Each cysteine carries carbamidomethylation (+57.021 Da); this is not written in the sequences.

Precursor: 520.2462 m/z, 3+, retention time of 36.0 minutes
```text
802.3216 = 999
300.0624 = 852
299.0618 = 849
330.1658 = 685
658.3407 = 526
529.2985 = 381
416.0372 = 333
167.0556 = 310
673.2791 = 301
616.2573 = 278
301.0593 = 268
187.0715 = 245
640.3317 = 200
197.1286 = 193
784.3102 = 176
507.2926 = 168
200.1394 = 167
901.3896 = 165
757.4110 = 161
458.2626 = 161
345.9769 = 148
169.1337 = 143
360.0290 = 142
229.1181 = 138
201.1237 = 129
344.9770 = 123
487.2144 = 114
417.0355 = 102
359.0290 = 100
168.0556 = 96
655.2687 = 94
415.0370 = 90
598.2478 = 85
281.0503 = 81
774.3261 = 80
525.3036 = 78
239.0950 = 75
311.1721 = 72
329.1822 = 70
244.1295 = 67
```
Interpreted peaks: 330.1658 = y(3) +PVD, 458.2626 = y(4) +K, 529.2985 = y(5) +A, 658.3407 = y(6) +E, 757.4110 = y(7) +V, 244.1295 = b(2) +KD, 487.2144 = b(5) +EGG, 616.2573 = b(6) +E, 673.2791 = b(7) +G, 802.3216 = b(8) +E, 901.3896 = b(9) +V, 640.3317 = y(6)-H2O, 598.2478 = b(6)-H2O, 655.2687 = b(7)-H2O, 784.3102 = b(8)-H2O, 774.3261 = a(8), 169.1337 = int(PV-CO), 187.0715 = int(EG), 197.1286 = int(PV), 200.1394 = int(AK), 201.1237 = int(EV-CO), 229.1181 = int(EV), 311.1721 = int(EAK-H2O), 329.1822 = int(EAK)
Peptide candidates:
#1 KDEGGEGEVEAKPVD (confidence 0.99)
Formula: C64H103N17O28
Error: +0.6 ppm
Explained intensity: 60%
Bond coverage: 9 of 14
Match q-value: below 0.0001
Source protein: Chaperone protein DnaK (dnaK, O67118)
Location: 618-632
Residues whose order the peaks leave open: K1-D2, E3-G5, P13-D15

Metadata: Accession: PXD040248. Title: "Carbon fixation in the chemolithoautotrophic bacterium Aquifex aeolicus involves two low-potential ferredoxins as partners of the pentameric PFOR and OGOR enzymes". The sample analysed here came from Aquifex aeolicus. Enzymatic digestion was performed using trypsin. Spectra were recorded on Q Exactive using HCD fragmentation.